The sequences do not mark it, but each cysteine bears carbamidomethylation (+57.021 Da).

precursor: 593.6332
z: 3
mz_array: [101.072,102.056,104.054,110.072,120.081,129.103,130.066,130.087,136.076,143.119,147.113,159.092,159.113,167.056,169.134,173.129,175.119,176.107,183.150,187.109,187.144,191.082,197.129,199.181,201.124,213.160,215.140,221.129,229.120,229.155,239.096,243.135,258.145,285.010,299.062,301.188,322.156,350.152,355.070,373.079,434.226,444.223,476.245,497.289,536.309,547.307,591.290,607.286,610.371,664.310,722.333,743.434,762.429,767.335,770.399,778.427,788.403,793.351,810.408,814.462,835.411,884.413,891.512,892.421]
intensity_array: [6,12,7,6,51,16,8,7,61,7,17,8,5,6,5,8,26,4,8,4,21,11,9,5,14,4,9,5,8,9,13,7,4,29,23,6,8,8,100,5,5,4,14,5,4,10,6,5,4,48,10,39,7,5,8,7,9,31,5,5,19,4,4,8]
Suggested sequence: TLTTELEVVEGMSVDR, 99%
Modifications: none
Chemical formula: C74H127N19O29S
Error: +0.6 ppm
Share of listed intensity explained: 25%
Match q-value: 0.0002
Protein match: Chaperonin HSP60, mitochondrial (HSP60, Q37683)
Residues: 189-204
Taxon: Trypanosoma brucei
Precursor neutral mass: 1777.878 Da
Labelled peaks: 102.056 imm. E, 104.054 imm. M, 175.119 y1, 187.144 a2, 197.129 b2-18, 215.140 b2, 476.245 y4, 607.286 y5, 664.310 y6, 770.399 b7-18, 788.403 b7, 793.351 y7, 892.421 y8

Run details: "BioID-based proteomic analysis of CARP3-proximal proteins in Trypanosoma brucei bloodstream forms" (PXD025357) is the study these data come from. Species: Trypanosoma brucei. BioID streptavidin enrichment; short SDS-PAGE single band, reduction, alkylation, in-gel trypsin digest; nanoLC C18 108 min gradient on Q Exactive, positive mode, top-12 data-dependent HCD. Conditions of this sample: material: cells; time: bloodstream form. Peptides were generated by digestion with trypsin. The measurements were made on Q Exactive. The peak lists were processed by MaxQuant, which moves fragments of known charge to their 1+ m/z.